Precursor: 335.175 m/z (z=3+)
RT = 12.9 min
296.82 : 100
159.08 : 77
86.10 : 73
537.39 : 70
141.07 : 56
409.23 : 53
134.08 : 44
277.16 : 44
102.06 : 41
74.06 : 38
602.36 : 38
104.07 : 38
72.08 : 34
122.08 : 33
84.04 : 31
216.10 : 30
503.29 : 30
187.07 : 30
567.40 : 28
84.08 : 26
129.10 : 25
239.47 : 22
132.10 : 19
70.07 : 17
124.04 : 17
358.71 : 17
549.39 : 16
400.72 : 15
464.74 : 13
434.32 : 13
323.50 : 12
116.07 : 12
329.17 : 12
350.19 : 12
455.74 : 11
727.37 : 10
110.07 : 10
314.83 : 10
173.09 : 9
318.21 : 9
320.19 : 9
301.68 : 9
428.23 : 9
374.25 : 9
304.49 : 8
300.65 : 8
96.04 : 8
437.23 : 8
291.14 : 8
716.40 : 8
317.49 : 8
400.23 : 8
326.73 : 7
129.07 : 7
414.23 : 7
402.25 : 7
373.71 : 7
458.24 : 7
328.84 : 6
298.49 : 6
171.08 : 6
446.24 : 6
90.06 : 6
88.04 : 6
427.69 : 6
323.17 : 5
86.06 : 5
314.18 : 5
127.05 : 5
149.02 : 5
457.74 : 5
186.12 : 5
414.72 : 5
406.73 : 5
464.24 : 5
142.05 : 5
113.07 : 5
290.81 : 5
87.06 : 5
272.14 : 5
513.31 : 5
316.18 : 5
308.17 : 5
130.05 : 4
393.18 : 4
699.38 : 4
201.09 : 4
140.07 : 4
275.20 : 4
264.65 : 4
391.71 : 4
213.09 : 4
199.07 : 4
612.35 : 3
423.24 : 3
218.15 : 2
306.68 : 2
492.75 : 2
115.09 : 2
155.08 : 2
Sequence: GETNVERKA (prob. 90%)
PTMs: none
Chemical formula: C40H70N14O16
Monoisotopic mass: 1002.5094 Da
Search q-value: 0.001
Stretches of unproven order: G1-E2
Ions assigned:
159.08 a2
409.23 y7^2+
102.06 immonium E
74.06 immonium T
602.36 y5
72.08 immonium V
84.04 immonium E-H2O
503.29 y4
187.07 b2
84.08 immonium K-NH3
358.71 y6^2+
400.72 y7-NH3^2+
464.74 y8-H2O^2+
329.17 prec-H2O^3+
350.19 y6-NH3^2+
301.68 y5^2+
374.25 y3
716.40 y6
400.23 y7-H2O^2+
90.06 y1
457.74 b8^2+
87.06 immonium N
513.31 internal VERK
699.38 y6-NH3
218.15 y2

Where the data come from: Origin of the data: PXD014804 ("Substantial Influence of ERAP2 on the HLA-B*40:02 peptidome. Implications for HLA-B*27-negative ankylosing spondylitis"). The biological material was derived from Homo sapiens. Recorded for this sample: strain: HMy2.C1R transfected with HLA-B*40:02; material: B lymphoblastoid cells; extract: HLA class I-bound peptides (W6/32 immunoaffinity, acid elution). The peptides under study were measured in the absence of a protease digestion step. Spectra from Q Exactive, fragmentation method HCD.